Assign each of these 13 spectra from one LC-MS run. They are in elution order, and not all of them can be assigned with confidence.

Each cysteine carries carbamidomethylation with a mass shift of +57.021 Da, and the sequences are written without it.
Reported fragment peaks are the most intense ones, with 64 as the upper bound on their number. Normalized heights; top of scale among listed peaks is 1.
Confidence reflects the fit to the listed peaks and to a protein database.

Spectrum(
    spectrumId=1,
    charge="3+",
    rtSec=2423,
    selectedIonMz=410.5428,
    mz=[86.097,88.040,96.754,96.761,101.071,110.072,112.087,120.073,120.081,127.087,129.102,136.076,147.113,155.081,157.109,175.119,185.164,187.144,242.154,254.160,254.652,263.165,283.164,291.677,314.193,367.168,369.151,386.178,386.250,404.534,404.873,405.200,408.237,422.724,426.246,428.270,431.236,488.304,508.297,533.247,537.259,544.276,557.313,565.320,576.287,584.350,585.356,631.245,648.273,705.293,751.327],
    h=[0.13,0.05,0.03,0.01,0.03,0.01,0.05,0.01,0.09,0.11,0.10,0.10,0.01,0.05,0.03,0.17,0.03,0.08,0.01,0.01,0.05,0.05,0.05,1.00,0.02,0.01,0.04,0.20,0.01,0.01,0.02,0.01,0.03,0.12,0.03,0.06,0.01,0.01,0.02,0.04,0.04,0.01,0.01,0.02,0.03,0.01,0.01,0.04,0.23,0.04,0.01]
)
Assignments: -
Top candidate: unidentified

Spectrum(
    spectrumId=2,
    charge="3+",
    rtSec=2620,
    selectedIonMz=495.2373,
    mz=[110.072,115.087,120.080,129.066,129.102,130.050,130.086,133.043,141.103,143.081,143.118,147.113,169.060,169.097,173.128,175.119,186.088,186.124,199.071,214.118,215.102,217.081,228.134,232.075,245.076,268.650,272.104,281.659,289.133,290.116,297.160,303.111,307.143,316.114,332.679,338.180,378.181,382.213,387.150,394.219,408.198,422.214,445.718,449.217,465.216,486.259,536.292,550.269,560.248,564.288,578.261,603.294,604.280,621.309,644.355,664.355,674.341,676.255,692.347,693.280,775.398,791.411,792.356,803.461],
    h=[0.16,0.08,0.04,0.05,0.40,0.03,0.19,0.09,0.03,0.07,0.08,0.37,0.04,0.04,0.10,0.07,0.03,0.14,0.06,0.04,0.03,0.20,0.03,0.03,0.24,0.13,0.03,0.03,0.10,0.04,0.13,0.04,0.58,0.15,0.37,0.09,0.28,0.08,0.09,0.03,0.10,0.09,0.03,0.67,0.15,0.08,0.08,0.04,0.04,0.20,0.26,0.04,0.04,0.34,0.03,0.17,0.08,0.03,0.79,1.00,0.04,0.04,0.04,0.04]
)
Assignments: -
Top candidate: not identified
A peptide near this m/z would explain some peaks: AAQHGVGAVNEAACK, 3+, precursor 494.91. Ions: 143.081 (b2), 147.113 (y1), 307.143 (y2), 378.181 (y3), 408.198 (b4), 449.217 (y4), 564.288 (b6), 578.261 (y5), 621.309 (b7), 692.347 (b8), 791.411 (b9)

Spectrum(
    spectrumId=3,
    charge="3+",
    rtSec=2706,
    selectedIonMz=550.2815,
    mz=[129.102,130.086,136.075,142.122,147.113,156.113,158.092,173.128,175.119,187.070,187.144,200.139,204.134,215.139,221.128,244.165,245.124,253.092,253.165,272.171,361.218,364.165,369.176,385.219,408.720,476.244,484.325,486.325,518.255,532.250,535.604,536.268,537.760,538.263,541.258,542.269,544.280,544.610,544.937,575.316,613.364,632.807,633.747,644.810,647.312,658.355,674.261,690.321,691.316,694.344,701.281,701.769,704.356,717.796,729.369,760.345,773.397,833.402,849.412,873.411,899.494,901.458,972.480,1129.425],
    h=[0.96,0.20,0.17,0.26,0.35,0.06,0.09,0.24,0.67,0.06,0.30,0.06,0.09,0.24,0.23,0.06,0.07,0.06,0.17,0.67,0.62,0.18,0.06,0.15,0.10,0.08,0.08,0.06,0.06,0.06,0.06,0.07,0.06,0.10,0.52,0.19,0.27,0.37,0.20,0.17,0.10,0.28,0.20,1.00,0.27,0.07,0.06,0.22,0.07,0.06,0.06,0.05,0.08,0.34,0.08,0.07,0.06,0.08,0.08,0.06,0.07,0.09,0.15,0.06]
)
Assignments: -
Top candidate: unidentified

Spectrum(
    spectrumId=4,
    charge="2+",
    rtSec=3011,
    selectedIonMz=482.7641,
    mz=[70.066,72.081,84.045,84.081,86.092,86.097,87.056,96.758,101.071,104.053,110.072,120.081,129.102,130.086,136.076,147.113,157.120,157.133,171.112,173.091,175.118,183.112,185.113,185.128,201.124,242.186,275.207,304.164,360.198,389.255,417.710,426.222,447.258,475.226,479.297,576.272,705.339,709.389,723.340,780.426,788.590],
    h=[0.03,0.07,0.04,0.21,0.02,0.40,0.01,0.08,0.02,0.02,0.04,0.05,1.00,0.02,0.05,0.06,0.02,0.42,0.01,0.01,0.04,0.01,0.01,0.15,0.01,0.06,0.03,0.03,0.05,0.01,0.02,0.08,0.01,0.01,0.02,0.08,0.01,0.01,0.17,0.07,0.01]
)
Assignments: 175.118 (y1 +R), 360.198 (y3 +NA), 475.226 (y4 +D), 576.272 (y5 +T), 723.340 (y6 +F), 426.222 (y7++ +K), 242.186 (b2 +IK), 389.255 (b3 +F), 417.710 (y7-NH3++), 84.081 (immonium K-NH3), 86.097 (immonium L/I), 87.056 (immonium N), 120.081 (immonium F)
Top candidate: IKFTDNAR - 0.95
Explained intensity: 34%; Cleavages seen: 6 of 7; Order not fixed by the main ion series: N6-A7

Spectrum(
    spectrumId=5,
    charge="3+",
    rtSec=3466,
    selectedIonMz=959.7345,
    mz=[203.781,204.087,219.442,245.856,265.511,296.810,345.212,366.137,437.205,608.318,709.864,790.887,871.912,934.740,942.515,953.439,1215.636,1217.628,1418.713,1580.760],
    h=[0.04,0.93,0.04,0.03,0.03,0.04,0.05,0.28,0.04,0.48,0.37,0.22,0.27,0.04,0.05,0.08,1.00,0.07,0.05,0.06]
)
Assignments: -
Top candidate: unknown

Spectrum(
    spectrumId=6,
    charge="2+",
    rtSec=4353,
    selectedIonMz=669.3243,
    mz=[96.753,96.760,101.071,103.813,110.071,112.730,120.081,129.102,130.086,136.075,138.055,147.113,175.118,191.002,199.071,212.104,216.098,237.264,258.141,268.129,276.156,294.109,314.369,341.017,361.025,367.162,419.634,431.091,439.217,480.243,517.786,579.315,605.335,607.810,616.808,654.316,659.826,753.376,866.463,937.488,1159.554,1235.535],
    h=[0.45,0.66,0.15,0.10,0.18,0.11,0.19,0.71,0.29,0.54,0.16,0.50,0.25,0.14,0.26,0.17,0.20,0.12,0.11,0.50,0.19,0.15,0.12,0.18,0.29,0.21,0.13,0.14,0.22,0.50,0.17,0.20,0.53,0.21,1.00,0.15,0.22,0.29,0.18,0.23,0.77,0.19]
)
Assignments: -
Top candidate: unassigned

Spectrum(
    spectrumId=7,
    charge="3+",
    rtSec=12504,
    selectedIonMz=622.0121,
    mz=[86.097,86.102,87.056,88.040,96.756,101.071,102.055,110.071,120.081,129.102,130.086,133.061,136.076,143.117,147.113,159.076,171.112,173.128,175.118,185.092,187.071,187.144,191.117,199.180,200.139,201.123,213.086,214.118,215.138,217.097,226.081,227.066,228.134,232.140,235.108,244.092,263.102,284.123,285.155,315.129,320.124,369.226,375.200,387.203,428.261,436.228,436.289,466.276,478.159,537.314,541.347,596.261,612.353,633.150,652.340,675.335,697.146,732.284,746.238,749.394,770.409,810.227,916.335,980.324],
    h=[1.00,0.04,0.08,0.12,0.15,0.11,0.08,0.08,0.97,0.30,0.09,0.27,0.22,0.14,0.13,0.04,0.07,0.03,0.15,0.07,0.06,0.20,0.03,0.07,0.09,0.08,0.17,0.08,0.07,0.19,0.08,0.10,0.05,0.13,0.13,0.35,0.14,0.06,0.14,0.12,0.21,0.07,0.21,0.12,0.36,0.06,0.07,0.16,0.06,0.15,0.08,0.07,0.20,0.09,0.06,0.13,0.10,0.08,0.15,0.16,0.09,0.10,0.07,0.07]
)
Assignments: 147.113 (y1 +K), 675.335 (y6), 612.353 (y11++), 244.092 (b2 +DQ), 315.129 (b3 +A), 129.102 (y1-H2O), 130.086 (y1-NH3), 770.409 (y7-H2O), 226.081 (b2-H2O), 227.066 (b2-NH3), 88.040 (a1), 285.155 (int(AVN)), 436.289 (int(PPLK)), 86.097 (immonium L/I), 87.056 (immonium N), 101.071 (immonium Q)
Top candidate: DQAVNLPPLKIPSDTQK - 0.75
Looks chimeric with: ASIPM[Oxidation]VDTGDIPDAPPPR, 3+, precursor 622.31. Ions: 159.076 (b2), 175.118 (y1), 369.226 (y3), 466.276 (y4), 537.314 (y5), 652.340 (y6), 749.394 (y7)

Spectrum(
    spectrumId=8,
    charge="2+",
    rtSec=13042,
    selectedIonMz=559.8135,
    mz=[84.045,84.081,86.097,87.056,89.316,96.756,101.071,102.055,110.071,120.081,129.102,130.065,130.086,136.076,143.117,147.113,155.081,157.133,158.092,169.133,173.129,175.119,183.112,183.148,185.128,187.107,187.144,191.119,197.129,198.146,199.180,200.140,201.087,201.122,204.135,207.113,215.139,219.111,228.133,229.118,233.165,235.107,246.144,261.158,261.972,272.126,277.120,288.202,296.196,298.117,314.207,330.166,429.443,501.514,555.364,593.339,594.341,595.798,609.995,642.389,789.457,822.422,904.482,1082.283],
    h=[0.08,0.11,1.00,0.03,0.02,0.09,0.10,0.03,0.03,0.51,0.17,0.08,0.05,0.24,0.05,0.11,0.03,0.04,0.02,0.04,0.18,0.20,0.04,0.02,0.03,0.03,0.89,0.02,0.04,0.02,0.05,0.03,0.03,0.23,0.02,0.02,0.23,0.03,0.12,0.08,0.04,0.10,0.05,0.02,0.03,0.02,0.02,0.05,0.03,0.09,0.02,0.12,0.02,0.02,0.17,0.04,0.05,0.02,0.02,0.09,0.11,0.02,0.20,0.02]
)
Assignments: 175.119 (y1 +R), 288.202 (y2 +L), 555.364 (y5 +PAV), 642.389 (y6 +S), 789.457 (y7 +F), 904.482 (y8 +D), 215.139 (b2 +TL), 330.166 (b3 +D), 158.092 (y1-NH3), 197.129 (b2-H2O), 187.144 (a2), 201.122 (int(LD-CO)), 207.113 (int(FS-CO)), 229.118 (int(LD)), 235.107 (int(FS)), 86.097 (immonium L/I), 120.081 (immonium F)
Top candidate: TLDFSPAVLR - 0.90
Explained intensity: 62%; Cleavages seen: 6 of 9; Order not fixed by the main ion series: T1-L2, P6-V8

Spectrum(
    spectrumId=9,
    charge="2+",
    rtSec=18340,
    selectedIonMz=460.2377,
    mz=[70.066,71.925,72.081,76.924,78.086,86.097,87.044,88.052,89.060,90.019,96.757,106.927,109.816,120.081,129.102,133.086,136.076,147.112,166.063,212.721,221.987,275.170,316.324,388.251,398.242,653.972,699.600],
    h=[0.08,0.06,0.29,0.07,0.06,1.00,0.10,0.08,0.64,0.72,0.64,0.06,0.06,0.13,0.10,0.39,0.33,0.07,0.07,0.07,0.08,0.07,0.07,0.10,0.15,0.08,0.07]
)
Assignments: -
Top candidate: unknown

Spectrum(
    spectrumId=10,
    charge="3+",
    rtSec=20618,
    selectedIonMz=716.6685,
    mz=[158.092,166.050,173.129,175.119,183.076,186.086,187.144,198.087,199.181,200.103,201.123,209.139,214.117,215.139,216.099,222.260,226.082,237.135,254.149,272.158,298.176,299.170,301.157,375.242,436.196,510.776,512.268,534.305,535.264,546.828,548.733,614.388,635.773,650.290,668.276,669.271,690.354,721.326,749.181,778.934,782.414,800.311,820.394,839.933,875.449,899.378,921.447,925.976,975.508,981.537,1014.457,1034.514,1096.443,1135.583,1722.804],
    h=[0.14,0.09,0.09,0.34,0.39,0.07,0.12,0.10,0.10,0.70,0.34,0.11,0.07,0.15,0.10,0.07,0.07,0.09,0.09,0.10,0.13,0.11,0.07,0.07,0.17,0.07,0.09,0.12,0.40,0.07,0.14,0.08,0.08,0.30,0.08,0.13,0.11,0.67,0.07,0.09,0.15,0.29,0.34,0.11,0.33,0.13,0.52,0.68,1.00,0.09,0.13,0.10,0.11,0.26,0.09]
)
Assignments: -
Top candidate: not identified

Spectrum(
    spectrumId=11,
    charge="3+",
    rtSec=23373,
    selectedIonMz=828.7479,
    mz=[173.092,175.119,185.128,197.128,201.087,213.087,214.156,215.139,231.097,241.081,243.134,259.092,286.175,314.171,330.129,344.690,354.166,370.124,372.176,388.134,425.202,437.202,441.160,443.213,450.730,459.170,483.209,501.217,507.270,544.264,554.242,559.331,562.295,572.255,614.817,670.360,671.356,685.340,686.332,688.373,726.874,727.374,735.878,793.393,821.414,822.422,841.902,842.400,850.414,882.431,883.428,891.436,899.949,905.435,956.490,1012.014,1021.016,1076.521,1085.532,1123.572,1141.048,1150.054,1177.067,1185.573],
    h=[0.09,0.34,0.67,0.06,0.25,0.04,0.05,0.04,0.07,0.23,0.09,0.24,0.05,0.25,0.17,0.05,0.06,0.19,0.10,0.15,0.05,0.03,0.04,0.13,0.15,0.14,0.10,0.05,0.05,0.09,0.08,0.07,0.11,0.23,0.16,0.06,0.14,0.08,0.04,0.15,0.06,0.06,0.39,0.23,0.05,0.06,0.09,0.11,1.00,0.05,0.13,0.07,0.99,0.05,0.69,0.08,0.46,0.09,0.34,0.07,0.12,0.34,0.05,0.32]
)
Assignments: -
Top candidate: unidentified

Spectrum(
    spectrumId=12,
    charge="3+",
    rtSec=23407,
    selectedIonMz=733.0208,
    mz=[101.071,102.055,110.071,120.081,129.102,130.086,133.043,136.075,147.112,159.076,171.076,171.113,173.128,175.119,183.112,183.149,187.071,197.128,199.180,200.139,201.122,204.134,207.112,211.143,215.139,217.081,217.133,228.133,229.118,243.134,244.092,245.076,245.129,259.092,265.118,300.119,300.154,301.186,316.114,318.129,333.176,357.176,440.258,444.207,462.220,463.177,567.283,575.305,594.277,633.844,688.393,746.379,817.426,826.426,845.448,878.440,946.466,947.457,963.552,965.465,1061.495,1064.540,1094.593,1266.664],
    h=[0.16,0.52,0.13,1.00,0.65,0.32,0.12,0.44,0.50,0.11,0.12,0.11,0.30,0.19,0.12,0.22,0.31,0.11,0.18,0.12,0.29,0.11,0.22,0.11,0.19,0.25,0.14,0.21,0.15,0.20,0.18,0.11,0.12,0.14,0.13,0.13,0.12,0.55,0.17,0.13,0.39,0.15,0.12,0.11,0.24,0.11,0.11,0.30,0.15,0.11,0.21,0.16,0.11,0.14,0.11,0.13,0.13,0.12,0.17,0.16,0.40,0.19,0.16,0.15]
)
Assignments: 147.112 (y1 +K), 333.176 (y3 +GE), 462.220 (y4 +E), 575.305 (y5 +L), 688.393 (y6 +L), 817.426 (y7 +E), 946.466 (y8 +E), 1061.495 (y9 +D), 217.081 (b2 +TD), 318.129 (b3 +T), 594.277 (b5 +YI), 129.102 (y1-H2O), 130.086 (y1-NH3), 444.207 (y4-H2O), 300.119 (b3-H2O), 463.177 (b4-H2O), 746.379 (b7-H2O), 300.154 (int(LGE)), 316.114 (int(GEE)), 102.055 (immonium E), 136.075 (immonium Y)
Top candidate: TDTYILGEEIDEELLEGEK at M+1 - 0.90
Explained intensity: 41%; Cleavages seen: 11 of 18; Order not fixed by the main ion series: T1-D2, Y4-I5, L6-I10, G17-E18
Looks chimeric with: IENIQEVPLVVSDSVESITK, 3+, precursor 733.73. Ions: 243.134 (b2), 357.176 (b3), 826.426 (b7), 878.440 (y8), 1064.540 (y10)

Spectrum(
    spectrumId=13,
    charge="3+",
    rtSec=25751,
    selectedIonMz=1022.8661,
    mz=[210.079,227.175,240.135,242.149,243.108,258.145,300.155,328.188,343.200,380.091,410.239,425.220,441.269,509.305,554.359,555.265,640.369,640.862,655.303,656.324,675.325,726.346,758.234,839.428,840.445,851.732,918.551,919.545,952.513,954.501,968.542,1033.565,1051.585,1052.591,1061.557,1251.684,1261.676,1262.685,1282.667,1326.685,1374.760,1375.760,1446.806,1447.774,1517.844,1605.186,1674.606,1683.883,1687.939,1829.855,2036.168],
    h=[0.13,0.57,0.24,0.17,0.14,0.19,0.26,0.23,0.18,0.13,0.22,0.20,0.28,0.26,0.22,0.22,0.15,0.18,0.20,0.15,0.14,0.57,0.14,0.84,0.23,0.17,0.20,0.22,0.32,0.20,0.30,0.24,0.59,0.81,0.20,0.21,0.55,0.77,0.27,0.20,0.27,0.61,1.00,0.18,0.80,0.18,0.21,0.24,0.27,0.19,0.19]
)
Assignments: -
Top candidate: not identified

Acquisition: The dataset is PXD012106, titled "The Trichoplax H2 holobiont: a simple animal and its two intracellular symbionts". The sample derives from Trichoplax sp. H2. Sample conditions: material: whole animals. The protein sample was treated with trypsin for digestion. Data were collected with HCD fragmentation on Q Exactive.